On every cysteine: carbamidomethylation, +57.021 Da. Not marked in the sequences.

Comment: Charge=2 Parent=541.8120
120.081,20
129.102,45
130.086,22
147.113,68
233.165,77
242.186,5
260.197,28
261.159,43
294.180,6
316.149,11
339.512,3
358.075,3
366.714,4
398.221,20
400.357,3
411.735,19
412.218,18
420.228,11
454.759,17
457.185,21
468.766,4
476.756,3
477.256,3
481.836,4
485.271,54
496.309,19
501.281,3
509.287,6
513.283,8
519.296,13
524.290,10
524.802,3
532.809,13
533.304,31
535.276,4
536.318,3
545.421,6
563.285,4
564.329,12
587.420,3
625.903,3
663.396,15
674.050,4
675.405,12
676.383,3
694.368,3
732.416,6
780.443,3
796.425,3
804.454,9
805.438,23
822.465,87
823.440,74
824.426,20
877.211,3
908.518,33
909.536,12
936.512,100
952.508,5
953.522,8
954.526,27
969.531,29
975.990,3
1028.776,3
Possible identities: {"LFFRVCLK": 0.99}
Mods: only the fixed ones; Theoretical neutral mass: 1081.6107 Da; Precursor error: -1.1 ppm; Explained intensity: 68%; Measured neutral mass: 1081.609 Da
Marked peaks:
- imm(F), 120.081
- y1-H2O, 129.102
- y1-NH3, 130.086
- y1, 147.113
- a2, 233.165
- y2-H2O, 242.186
- y2, 260.197
- b2, 261.159
- y6++, 411.735
- b6++, 412.218
- y3, 420.228
- y7-NH3++, 476.756
- y7-NH3++ 13C, 477.256
- y7++, 485.271
- y4, 519.296
- prec-H2O++, 532.809
- prec-NH3++, 533.304
- b4, 564.329
- b5, 663.396
- y6-NH3, 805.438
- y6, 822.465
- a7, 908.518
- b7, 936.512
- y7-NH3, 952.508
- y7, 969.531

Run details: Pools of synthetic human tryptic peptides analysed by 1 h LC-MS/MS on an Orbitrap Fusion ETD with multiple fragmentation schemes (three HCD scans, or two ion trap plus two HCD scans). Sample conditions: run type: standard. Which fragmentation method? HCD. The sample consists of synthetic peptides.